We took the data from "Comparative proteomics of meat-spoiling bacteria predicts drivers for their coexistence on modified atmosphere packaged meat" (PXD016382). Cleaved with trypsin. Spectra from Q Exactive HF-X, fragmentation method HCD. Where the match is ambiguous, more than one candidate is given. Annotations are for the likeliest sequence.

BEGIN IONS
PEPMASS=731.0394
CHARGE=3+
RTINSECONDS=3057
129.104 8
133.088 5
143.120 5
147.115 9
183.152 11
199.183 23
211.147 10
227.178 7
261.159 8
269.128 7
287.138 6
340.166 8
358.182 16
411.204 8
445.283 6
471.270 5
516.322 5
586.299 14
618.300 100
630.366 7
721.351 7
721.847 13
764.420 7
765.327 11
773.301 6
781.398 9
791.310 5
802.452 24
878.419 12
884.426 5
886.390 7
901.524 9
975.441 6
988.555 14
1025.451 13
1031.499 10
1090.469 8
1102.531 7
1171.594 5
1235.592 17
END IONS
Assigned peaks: 147.12 = y1 +K, 445.28 = y4 +GQI, 516.32 = y5 +A, 630.37 = y6 +N, 802.45 = y8 +AT, 901.52 = y9 +V, 988.56 = y10 +S, 791.31 = b8, 975.44 = b10 +IA, 1090.47 = b11 +D, 129.10 = y1-H2O, 773.30 = b8-H2O, 886.39 = b9-H2O, 269.13 = internal ATN-H2O, 287.14 = internal ATN
Best candidate: SGETEDATIADISVATNAGQIK
Est. probability: 90%
Runners-up: nothing close
Share of listed intensity explained: 27%
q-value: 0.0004
Source protein: Enolase (eno, A0AAW9JYH5)
Taxon: Carnobacterium maltaromaticum
Order not shown by the fragments: S1-T8, I9-A10, A15-T16, G19-I21